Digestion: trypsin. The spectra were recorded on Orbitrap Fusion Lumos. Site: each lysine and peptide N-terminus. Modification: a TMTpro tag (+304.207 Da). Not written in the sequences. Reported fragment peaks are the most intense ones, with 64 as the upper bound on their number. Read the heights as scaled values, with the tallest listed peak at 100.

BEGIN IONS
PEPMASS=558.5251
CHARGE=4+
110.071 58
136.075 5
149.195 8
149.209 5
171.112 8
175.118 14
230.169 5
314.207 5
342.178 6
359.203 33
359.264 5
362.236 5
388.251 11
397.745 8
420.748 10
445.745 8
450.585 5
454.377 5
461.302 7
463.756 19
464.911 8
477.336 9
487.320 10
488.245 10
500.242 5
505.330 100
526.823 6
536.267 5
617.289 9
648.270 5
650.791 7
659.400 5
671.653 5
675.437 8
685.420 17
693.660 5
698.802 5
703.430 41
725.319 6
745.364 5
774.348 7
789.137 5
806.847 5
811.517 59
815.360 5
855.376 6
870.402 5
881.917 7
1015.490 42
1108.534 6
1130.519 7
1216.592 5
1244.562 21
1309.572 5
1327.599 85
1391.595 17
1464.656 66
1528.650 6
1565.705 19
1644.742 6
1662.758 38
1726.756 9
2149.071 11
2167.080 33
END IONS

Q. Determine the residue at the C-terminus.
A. R, arginine.

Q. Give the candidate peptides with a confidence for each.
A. TVPTHM(ox)NDQNREEPSR (99%)

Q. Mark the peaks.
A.
505.33: b(2)
1327.60: y(11)-CH4SO
1464.66: y(12)-CH4SO
110.07: Imm-H
1015.49: y(8)
703.43: b(4)
1662.76: y(14)-CH4SO
359.20: y(3)
1244.56: y(10)
1565.71: y(13)-CH4SO
1391.60: y(11)
685.42: b(4)-H2O
175.12: y(1)
488.25: y(4)
487.32: b(2)-H2O
420.75: b(5)++
617.29: y(5)
1726.76: y(14)
477.34: a(2)
675.44: a(4)
1130.52: y(9)
1528.65: y(12)
855.38: y(14)-NH3++
342.18: y(3)-NH3
870.40: y(7)-NH3
806.85: y(13)-NH3++
815.36: y(13)++
1216.59: b(8)

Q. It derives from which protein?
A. Alpha-1,2-mannosyltransferase ALG9 (Alg9, Q8VDI9), residues 511 to 526.

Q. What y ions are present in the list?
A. y1, y3, y4, y5, y8, y9, y10, y11, y12, y13 and y14.

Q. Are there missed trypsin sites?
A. 1 found, after R11.

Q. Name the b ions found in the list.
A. b2, b4, b5 and b8.